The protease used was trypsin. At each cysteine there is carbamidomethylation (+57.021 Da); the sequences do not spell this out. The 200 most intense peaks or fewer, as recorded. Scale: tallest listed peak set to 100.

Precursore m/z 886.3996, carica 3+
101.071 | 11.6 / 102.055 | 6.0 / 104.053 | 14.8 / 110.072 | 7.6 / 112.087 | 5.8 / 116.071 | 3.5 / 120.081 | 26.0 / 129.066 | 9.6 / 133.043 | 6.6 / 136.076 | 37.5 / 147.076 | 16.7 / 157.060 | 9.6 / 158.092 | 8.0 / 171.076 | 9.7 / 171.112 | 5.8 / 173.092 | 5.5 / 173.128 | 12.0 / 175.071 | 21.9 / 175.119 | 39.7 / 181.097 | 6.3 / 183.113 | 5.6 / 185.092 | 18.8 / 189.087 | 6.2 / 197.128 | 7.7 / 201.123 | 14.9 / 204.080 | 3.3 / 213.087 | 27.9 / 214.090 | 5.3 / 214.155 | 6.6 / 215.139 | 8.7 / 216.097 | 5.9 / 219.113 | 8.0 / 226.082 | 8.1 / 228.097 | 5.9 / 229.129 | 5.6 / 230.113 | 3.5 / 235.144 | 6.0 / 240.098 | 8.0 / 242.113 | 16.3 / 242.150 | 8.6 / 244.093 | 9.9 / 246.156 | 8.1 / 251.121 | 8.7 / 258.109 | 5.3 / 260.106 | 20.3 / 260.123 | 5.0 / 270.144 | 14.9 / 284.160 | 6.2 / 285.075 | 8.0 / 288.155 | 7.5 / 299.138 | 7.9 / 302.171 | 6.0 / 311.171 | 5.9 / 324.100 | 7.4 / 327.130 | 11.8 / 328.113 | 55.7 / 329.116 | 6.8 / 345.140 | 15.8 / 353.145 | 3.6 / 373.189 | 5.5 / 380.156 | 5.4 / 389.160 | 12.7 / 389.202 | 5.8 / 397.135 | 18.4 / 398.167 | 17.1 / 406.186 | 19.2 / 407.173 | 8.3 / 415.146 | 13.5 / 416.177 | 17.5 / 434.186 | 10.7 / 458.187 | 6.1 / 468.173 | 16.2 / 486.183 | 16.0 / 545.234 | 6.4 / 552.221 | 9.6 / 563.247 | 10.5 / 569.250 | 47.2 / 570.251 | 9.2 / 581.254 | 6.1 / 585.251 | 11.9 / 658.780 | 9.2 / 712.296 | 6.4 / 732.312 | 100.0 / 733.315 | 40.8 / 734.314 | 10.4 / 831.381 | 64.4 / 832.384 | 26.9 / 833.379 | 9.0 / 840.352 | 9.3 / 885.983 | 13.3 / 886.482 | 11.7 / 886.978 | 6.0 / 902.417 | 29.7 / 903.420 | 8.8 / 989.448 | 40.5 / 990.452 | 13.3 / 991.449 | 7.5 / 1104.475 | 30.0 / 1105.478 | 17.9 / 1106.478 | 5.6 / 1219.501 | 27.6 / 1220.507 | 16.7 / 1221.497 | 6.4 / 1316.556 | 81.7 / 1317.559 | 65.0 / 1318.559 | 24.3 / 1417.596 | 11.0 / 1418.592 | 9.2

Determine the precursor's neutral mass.
Result 2656.177 Da; calc: (m/z − 1.00728) × 3.

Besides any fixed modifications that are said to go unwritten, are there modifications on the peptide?
No, none.

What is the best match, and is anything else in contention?
SSSTAFMQLSSLTPDDSAVYYCAR, almost certain

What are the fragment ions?
imm Q at 101.071; imm M at 104.053; imm R-NH3 at 112.087; imm F at 120.081; imm C(cam) at 133.043; imm Y at 136.076; a2 at 147.076; b2-H2O at 157.060; y1-NH3 at 158.092; internal ST-H2O at 171.076; internal AV at 171.112; internal TA at 173.092; internal LS-CO at 173.128; b2 at 175.071; y1 at 175.119; internal LS-H2O at 183.113; internal PD-CO at 185.092; internal ST at 189.087; internal LT-H2O at 197.128; internal LS at 201.123; internal PD at 213.087; internal PD isotope at 214.090; internal QL-CO at 214.155; internal LT at 215.139; internal AF at 219.113; y2-NH3 at 229.129; internal STA-H2O at 242.113; internal QL at 242.150; b3-H2O at 244.093; y2 at 246.156; internal MQ at 260.106; internal STA at 260.123; internal LSS-H2O at 270.144; internal SLT-H2O at 284.160; internal LSS at 288.155; internal SLT at 302.171; internal YC at 324.100; internal PDD at 328.113; internal PDD isotope at 329.116; b4-H2O at 345.140; internal MQL at 373.189; y3-NH3 at 389.160; internal SSLT at 389.202; y3 at 406.186; internal FMQ at 407.173; internal PDDS at 415.146; b5-H2O at 416.177; b5 at 434.186; internal PDDSA at 486.183; y4-NH3 at 552.221; b6-H2O at 563.247; y4 at 569.250; y4 isotope at 570.251; b6 at 581.254; internal PDDSAV at 585.251; y11++ at 658.780; b7 at 712.296; y5 at 732.312; y5 isotope at 733.315; y5 2nd isotope at 734.314; y6 at 831.381; y6 isotope at 832.384; b8 at 840.352; y7 at 902.417; y7 isotope at 903.420; y8 at 989.448; y8 isotope at 990.452; y8 2nd isotope at 991.449; y9 at 1104.475; y9 isotope at 1105.478; y9 2nd isotope at 1106.478; y10 at 1219.501; y10 isotope at 1220.507; y11 at 1316.556; y11 isotope at 1317.559; y11 2nd isotope at 1318.559; y12 at 1417.596; y12 isotope at 1418.592

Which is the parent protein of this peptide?
Ig-like domain-containing protein (A0ABK0LF31), residues 75 to 98.

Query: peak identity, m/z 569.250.
m/z 569.250 represents y4, namely the last 4 residues (YCAR), charge 1+.

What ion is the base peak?
m/z 732.312 = y5; the last 5 residues (YYCAR), charge 1+.